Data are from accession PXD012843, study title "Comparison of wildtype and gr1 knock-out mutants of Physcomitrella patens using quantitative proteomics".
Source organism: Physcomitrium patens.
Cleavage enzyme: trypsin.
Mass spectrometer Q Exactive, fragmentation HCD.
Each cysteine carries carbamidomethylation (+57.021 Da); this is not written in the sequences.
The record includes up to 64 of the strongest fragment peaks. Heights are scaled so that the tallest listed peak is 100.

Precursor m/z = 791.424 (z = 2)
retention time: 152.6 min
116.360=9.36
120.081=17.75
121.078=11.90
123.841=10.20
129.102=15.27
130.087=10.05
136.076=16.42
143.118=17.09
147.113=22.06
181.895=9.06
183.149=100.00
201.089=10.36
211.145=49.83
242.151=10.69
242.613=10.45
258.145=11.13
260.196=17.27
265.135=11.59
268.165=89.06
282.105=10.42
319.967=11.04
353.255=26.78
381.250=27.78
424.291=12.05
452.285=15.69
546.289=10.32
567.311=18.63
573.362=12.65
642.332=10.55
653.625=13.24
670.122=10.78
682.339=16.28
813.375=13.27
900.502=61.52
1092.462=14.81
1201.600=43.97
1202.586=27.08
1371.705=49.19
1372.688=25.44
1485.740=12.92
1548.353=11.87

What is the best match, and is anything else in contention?
PLGLADDPETLAELK [99%]

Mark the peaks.
147.113: y1 +K, 260.196: y2 +L, 573.362: y5 +LAE, 900.502: y8 +PET, 1201.600: y11 +ADD, 1371.705: y13 +GL, 211.145: b2 +PL, 268.165: b3 +G, 381.250: b4 +L, 452.285: b5 +A, 567.311: b6 +D, 682.339: b7 +D, 129.102: y1-H2O, 130.087: y1-NH3, 183.149: a2, 353.255: a4, 424.291: a5, 242.151: internal GLA

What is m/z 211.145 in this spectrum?
The annotation at m/z 211.145 is b2, which stands for the first 2 residues (PL), charge 1+.

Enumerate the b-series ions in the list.
b2, b3, b4, b5, b6 and b7.

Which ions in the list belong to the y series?
y1, y2, y5, y8, y11 and y13.